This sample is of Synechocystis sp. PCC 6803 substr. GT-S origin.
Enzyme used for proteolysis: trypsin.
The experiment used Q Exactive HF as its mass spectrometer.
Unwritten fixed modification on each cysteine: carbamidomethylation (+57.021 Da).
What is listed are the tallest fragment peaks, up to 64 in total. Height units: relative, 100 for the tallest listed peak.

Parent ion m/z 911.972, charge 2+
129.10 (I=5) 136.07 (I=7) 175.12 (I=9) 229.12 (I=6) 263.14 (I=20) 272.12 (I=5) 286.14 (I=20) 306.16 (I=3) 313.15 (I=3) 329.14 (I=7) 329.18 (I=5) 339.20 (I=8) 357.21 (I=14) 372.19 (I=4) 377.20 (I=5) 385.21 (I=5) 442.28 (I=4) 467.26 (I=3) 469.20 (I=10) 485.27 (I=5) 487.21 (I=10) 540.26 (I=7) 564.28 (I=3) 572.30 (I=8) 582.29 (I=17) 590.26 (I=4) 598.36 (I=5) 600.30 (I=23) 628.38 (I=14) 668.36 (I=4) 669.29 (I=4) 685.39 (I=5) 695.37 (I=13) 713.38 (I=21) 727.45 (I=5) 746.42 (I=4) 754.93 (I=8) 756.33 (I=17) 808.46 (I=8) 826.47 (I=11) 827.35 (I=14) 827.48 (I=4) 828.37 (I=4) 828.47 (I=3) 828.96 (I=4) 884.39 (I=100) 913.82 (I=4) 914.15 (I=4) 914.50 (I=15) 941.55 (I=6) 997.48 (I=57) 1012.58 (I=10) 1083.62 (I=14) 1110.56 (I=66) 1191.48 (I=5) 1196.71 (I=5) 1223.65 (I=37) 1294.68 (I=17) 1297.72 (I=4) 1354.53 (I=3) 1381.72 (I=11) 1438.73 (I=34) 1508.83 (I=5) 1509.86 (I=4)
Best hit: IDGVGSAILIGASEYAMR
How sure: confident, 99%
Elemental formula: C79H131N21O26S
Matched intensity: 70%
Bond coverage: 14 of 17
Observed mass: 1821.929 Da
Order not fixed by the main ion series: I1-D2, G11-A12, S13-E14
Explained peaks: 175.12 y1 | 306.16 y2 | 377.20 y3 | 540.26 y4 | 756.33 y6 | 884.39 y8 | 997.48 y9 | 1110.56 y10 | 1223.65 y11 | 1294.68 y12 | 1381.72 y13 | 1438.73 y14 | 229.12 b2 | 286.14 b3 | 385.21 b4 | 600.30 b7 | 713.38 b8 | 826.47 b9 | 582.29 b7-H2O | 695.37 b8-H2O | 808.46 b9-H2O | 357.21 a4 | 572.30 a7 | 685.39 a8 | 272.12 int DGV | 329.14 int DGVG | 329.18 int GSAI | 136.07 Imm-Y